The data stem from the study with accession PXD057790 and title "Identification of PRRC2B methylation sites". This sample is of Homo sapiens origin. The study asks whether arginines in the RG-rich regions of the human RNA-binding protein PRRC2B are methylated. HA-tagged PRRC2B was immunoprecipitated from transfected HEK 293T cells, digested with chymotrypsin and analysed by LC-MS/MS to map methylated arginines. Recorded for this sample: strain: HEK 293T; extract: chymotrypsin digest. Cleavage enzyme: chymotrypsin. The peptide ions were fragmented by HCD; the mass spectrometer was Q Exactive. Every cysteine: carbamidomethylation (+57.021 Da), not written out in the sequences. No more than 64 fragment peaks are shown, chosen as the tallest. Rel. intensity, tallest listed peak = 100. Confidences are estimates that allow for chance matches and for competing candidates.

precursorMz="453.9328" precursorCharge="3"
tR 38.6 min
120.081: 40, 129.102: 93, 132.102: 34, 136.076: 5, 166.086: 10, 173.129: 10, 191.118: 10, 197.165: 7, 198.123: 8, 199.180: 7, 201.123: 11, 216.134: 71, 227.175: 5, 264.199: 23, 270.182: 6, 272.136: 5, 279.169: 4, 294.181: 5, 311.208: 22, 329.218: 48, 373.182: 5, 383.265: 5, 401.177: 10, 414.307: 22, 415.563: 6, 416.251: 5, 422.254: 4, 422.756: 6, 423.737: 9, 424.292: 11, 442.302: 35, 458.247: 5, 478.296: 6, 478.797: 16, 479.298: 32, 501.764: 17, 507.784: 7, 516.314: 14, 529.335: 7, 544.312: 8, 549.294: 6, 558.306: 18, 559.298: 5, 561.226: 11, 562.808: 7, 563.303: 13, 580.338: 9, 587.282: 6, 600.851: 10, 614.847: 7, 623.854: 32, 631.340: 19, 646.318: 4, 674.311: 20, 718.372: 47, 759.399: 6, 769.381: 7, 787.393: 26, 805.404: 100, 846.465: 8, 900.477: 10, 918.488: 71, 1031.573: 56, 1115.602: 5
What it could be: {"ISKIISSDRDLL": 0.99}
Mods: none; Matched intensity: 60%; Bonds covered: 10 of 11; Species: Homo sapiens
Fragment annotation: 805.404: y7 | 216.134: int SK | 918.488: y8 | 1031.573: y9 | 329.218: b3 | 718.372: y6 | 442.302: b4 | 132.102: y1 | 623.854: y11++ | 787.393: y7-H2O | 414.307: a4 | 311.208: b3-H2O | 631.340: y5 | 558.306: b10++ | 516.314: y4 | 201.123: b2 | 424.292: b4-H2O | 173.129: a2 | 900.477: y8-H2O | 580.338: y10++ | 198.123: int SK-H2O | 614.847: b11++ | 272.136: int DR | 227.175: y2-H2O | 1115.602: b10